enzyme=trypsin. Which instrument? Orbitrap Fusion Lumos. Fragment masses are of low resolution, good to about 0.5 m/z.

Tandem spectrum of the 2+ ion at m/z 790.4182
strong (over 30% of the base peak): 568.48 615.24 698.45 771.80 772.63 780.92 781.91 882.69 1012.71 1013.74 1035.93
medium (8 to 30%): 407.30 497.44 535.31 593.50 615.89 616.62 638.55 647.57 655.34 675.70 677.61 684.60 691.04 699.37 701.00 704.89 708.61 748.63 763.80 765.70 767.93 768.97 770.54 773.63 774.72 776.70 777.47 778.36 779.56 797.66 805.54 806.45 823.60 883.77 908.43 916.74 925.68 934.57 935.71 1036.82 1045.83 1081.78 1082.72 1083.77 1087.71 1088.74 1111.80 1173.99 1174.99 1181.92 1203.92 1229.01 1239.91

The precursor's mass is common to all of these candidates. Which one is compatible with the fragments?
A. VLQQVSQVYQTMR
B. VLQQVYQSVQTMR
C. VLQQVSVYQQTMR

A
Matched b and y ion counts: 14 for A, 9 for B and 11 for C.

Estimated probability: 0.99
Peak labels: {"1012.71": "y8", "781.91": "precursor-H2O 2+", "698.45": "y5", "1013.74": "y8 isotope", "882.69": "b8", "568.48": "b5", "1239.91": "y10", "1045.83": "b9", "684.60": "y11 2+", "1111.80": "y9", "535.31": "y4", "925.68": "y7", "1173.99": "b10", "699.37": "y5 isotope", "883.77": "b8 isotope", "797.66": "y6", "407.30": "y3", "765.70": "b7-H2O", "638.55": "b6-NH3", "1174.99": "b10 isotope"}